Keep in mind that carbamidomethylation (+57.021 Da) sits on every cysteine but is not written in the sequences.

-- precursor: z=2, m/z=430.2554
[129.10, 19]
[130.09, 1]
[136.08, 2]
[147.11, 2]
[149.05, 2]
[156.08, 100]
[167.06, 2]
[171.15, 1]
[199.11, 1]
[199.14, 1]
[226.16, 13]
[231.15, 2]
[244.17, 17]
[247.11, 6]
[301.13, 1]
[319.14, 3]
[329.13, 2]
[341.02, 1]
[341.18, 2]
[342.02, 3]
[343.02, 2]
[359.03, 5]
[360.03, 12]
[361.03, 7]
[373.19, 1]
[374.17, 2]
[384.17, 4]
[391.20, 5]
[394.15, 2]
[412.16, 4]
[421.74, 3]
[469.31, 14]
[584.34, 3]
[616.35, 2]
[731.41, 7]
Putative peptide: KFDPKPK [0.99]
Modifications: none; Monoisotopic mass: 858.4963 Da; Explained intensity: 35%; Taxon: Dicentrarchus labrax; Observed mass: 858.496 Da; Peptide ends: one end was not made by the enzyme
Assigned peaks: 129.10 [y1-H2O], 130.09 [y1-NH3], 147.11 [y1], 226.16 [y2-H2O], 244.17 [y2], 373.19 [b3-H2O], 374.17 [b3-NH3], 391.20 [b3], 421.74 [prec-NH3^2], 469.31 [y4], 584.34 [y5], 616.35 [b5], 731.41 [y6]

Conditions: Taxon: Dicentrarchus labrax. Recorded for this sample: material: blood serum. Digestion of the proteins employed trypsin. The peptides were measured on Orbitrap Exploris 480.